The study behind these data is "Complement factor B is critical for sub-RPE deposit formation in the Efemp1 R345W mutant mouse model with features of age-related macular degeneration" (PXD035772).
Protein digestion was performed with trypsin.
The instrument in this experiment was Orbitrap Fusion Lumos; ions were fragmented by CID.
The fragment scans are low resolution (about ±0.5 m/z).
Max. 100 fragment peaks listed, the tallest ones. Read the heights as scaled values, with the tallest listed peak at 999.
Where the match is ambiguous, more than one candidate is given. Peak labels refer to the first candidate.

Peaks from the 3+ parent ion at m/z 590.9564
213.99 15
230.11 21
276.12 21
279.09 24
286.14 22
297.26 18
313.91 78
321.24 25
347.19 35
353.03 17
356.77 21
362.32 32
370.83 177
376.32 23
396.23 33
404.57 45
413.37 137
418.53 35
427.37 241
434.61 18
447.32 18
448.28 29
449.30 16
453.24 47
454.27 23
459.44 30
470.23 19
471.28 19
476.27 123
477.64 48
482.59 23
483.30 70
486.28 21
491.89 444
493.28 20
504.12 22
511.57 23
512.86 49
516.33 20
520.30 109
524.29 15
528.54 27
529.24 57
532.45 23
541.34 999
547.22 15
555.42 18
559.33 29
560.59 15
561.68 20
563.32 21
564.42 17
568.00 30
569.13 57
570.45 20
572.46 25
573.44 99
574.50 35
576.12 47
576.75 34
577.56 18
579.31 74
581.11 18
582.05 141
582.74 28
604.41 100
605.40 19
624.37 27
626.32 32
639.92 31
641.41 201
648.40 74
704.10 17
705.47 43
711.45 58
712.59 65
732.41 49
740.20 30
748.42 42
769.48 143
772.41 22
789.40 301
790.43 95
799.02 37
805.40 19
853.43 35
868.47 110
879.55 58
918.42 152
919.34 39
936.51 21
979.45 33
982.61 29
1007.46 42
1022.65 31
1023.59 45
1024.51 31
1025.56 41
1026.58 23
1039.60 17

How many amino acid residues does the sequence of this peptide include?
Length: 14 residues.

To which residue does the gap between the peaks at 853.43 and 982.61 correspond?
Between the peaks lies a gap of 129.18, matching glutamate (E), for which the residue mass is 129.04.

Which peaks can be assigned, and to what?
276.12 -> y_2 | 347.19 -> y_3 | 370.83 -> b_5²⁺ | 427.37 -> b_6²⁺ | 476.27 -> y_4 | 491.89 -> b_7²⁺ | 520.30 -> b_8²⁺ | 573.44 -> y_10²⁺ | 604.41 -> y_5 | 605.40 -> y_5+i | 626.32 -> b_4 | 732.41 -> y_6 | 789.40 -> y_7 | 790.43 -> y_7+i | 853.43 -> b_6 | 918.42 -> y_8 | 919.34 -> y_8+i | 982.61 -> b_7

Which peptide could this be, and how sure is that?
[TMT6plex]-SHGDNLEGQQEATR
Reliability: secure

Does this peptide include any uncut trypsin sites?
It has none.

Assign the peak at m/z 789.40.
The ion y_7 accounts for m/z 789.40: the last 7 residues (GQQEATR), charge 1+.

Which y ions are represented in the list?
y2, y3, y4, y5, y6, y7, y8 and y10.

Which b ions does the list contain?
b4, b5, b6, b7 and b8.